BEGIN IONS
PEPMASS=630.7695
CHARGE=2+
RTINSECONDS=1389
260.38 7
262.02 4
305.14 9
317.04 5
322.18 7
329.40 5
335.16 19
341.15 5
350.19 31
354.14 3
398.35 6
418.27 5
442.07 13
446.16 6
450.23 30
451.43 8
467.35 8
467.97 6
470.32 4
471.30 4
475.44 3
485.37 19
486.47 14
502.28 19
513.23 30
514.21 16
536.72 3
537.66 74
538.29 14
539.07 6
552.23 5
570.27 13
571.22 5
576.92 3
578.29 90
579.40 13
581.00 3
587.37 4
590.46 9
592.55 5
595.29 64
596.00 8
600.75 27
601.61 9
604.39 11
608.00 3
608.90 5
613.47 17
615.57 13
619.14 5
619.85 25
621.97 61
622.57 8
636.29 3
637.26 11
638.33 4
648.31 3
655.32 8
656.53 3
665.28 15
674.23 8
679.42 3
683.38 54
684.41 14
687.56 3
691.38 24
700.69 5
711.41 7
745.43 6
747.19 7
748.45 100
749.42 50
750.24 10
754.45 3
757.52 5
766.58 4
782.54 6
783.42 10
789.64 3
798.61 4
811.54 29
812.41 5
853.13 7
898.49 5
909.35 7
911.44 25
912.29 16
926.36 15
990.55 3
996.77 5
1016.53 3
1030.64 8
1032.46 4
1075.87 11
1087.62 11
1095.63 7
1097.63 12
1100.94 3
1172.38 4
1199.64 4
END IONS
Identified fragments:
y2 +C[Carbamidomethyl]R	335.16
y3 +D	450.23
y4 +Q	578.29
y5 +I	691.38
y6 +G	748.45
y7 +Y	911.44
y8^2 +Y	537.66
y9^2 +D	595.29
b3 +ADY	350.19
b4 +Y	513.23
b5 +G	570.27
b6 +I	683.38
b7 +Q	811.54
b8 +D	926.36
b5-H2O	552.23
b6-H2O	665.28
b8-NH3	909.35
a3	322.18
a6	655.32
a7	783.42
p-H2O^2	621.97
b5 isotope	571.22
y4 isotope	579.40
b6 isotope	684.41
y6 isotope	749.42
b7 isotope	812.41
y7 isotope	912.29
Rank 1: ADYYGIQDC[Carbamidomethyl]R
Confidence: secure, 99%
PTMs: carbamidomethylation on C9
Theoretical neutral mass: 1259.5241 Da
Backbone bonds with an ion: 8 of 9
From protein: Ion-translocating oxidoreductase complex subunit B (rnfB, A0AAC9QY06)
Measured neutral mass: 1259.524 Da
Stretches of unproven order: C9-R10

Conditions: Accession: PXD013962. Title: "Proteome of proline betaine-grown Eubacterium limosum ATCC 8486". The material is from Eubacterium limosum. Proteins were proteolysed with trypsin. Acquired on Orbitrap Fusion. Expect fragment mass errors of up to 0.5 m/z.